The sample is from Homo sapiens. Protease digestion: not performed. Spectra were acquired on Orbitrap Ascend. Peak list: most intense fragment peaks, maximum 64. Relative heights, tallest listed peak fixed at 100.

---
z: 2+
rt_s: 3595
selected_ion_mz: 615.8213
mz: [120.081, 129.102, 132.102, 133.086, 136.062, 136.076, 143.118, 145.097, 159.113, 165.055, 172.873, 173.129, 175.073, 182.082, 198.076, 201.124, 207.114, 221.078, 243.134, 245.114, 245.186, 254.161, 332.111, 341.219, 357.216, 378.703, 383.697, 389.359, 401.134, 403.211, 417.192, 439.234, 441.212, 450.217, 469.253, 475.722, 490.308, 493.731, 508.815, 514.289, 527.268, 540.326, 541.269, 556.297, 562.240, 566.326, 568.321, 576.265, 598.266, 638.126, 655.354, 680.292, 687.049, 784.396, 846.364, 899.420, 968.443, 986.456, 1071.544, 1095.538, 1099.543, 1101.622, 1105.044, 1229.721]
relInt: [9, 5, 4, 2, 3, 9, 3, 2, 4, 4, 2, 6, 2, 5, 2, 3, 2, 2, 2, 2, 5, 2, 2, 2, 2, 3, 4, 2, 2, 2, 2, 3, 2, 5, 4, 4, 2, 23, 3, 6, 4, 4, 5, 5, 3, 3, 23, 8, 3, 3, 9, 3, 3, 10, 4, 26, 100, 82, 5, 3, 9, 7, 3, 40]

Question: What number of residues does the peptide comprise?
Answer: It contains 12 residues.

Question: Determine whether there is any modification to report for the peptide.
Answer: Nope.

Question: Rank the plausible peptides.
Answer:
#1 RPSGAVSEDSIL [high, 99%]

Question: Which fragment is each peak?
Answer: 132.10 (y1); 173.13 (int SI-CO); 201.12 (int SI); 245.19 (y2); 254.16 (b2); 332.11 (int SED); 383.70 (b8-H2O 2+); 441.21 (b9-H2O 2+); 450.22 (b9 2+); 469.25 (b5); 493.73 (b10 2+); 540.33 (a6); 541.27 (b11-H2O 2+); 568.32 (b6); 655.35 (b7); 784.40 (b8); 899.42 (b9); 968.44 (b10-H2O); 986.46 (b10); 1071.54 (a11); 1099.54 (b11)

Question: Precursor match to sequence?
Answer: The calculated m/z equals 615.8199; accordingly, the error equals +2.3 ppm.

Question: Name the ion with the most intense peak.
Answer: m/z 968.443 is labelled b10-H2O, which refers to the first 10 residues (RPSGAVSEDS), charge 1+ after loss of water.